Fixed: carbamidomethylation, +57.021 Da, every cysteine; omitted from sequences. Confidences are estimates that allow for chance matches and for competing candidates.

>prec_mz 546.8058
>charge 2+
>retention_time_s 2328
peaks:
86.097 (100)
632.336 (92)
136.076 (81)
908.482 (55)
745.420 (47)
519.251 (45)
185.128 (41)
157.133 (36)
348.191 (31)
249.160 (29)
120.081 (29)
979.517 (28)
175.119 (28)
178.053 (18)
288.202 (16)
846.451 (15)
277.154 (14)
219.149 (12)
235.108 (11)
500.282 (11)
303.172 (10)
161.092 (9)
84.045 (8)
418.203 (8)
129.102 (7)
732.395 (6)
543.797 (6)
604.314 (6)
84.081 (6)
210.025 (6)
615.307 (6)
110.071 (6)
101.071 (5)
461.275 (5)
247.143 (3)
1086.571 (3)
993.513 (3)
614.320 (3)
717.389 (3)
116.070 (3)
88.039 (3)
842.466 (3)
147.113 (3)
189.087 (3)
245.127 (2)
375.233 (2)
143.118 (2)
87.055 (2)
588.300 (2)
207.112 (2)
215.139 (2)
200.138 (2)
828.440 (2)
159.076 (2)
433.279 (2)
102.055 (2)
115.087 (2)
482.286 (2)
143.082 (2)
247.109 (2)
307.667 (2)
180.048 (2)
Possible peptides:
  IAYLLTQDR, near certain
Monoisotopic mass: 1091.5975 Da
Error: -0.4 ppm
Protein match: Glycosyl transferase (RAM_38040, A0A9R0P4J2)
Residues: 4-12
Identified fragments:
mz,ion
175.119,y1
418.203,y3
519.251,y4
632.336,y5
745.420,y6
908.482,y7
979.517,y8
185.128,b2
348.191,b3
461.275,b4
614.320,y5-H2O
615.307,y5-NH3
307.667,y5-H2O^2
157.133,a2
433.279,a4
207.112,internal AY-CO
215.139,internal LT
235.108,internal AY
249.160,internal YL-CO
277.154,internal YL
84.045,immonium Q-NH3
86.097,immonium L/I
88.039,immonium D
101.071,immonium Q
136.076,immonium Y

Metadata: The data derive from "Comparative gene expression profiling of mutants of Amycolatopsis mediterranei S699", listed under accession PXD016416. Sample origin: Amycolatopsis mediterranei S699. The digesting enzyme was trypsin. Instrument: Q Exactive.